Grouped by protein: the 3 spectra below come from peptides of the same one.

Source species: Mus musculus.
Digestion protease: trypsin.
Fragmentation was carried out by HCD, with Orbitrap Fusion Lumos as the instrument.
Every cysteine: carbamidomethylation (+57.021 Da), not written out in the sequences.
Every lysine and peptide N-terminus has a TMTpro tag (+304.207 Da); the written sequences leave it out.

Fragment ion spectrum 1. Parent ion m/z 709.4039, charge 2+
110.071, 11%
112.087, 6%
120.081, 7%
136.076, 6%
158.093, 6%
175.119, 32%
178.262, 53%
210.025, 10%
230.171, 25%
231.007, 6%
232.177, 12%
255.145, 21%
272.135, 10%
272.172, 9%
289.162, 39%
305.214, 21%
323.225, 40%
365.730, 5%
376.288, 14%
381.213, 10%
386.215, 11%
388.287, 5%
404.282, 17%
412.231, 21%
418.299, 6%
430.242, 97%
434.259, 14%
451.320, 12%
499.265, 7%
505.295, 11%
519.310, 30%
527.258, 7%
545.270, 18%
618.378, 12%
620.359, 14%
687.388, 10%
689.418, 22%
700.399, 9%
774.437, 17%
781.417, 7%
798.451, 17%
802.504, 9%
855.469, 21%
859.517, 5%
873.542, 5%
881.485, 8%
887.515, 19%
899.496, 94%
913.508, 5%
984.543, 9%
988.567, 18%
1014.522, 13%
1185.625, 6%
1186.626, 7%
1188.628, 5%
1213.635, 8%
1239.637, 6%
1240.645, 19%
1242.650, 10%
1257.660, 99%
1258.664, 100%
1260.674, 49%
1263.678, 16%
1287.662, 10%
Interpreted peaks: 175.119: y1, 289.162: y2, 798.451: y7, 899.496: y8, 1014.522: y9, 404.282: b1, 519.310: b2, 620.359: b3, 774.437: b5, 887.515: b6, 158.093: y1-NH3, 272.135: y2-NH3, 781.417: y7-NH3, 881.485: y8-H2O, 376.288: a1, 859.517: a6, 700.399: precursor-H2O 2+, 112.087: imm. R-NH3, 305.214: intact tag
Candidate: VDTPGIIENR
Match confidence: firm

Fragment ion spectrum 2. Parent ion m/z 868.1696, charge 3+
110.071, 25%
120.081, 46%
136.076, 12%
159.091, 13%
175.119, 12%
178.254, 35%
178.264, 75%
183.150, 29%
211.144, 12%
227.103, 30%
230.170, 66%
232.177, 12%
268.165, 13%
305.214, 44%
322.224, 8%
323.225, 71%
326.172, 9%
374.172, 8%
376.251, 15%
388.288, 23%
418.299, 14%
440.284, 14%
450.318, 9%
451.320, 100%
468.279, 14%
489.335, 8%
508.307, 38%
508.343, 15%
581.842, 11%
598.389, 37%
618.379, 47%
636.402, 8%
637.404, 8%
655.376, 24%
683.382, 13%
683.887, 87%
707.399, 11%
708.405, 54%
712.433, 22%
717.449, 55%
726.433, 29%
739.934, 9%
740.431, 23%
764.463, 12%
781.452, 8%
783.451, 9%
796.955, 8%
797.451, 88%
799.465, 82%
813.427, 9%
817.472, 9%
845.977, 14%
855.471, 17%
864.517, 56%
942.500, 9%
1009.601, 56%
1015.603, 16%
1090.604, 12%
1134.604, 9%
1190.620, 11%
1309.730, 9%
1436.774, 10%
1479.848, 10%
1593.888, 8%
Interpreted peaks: 451.320: y1, 598.389: y2, 712.433: y3, 799.465: y4, 1009.601: y6, 468.279: b1, 1015.603: b3, 508.307: b3 2+, 581.842: b4 2+, 655.376: b5 2+, 683.887: b6 2+, 1479.848: b7, 740.431: b7 2+, 1593.888: b8, 797.451: b8 2+, 845.977: b9 2+, 781.452: y4-H2O, 440.284: a1, 183.150: int. PI-CO, 211.144: int. PI, 120.081: imm. F, 136.076: imm. Y, 305.214: intact tag
Candidate: YKDFFGINPISNFK
Match confidence: firm

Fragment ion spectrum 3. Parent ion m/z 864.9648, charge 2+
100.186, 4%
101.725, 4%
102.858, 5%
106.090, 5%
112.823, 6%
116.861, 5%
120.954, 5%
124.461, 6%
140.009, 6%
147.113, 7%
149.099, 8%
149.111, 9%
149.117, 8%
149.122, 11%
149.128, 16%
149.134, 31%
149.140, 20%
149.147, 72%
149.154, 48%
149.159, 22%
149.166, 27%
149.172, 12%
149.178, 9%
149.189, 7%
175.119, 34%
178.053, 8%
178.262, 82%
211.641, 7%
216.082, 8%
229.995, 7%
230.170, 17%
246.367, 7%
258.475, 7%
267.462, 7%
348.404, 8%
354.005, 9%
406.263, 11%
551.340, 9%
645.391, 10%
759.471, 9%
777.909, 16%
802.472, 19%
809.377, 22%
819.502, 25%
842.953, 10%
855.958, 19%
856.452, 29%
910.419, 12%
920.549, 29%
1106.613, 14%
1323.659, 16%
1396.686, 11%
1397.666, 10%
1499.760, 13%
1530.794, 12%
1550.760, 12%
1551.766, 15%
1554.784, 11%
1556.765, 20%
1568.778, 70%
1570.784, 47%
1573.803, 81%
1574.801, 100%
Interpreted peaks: 175.119: y1, 819.502: y4, 920.549: y5, 1106.613: y7, 1323.659: y9, 406.263: b1, 809.377: b5, 910.419: b6, 777.909: b9 2+, 802.472: y4-NH3, 855.958: precursor-H2O 2+, 856.452: precursor-NH3 2+, 645.391: int. PKN(+0.98)
Candidate: TGCGETPKN(+0.98)R
Match confidence: good

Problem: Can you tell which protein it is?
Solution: Sarcalumenin (Srl, Q7TQ48).

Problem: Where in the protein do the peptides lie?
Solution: VDTPGIIENR (188-197), YKDFFGINPISNFK (400-413), TGCGETPKNR (459-468).

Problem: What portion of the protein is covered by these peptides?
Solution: Coverage by residue: 34 of 472 (7%).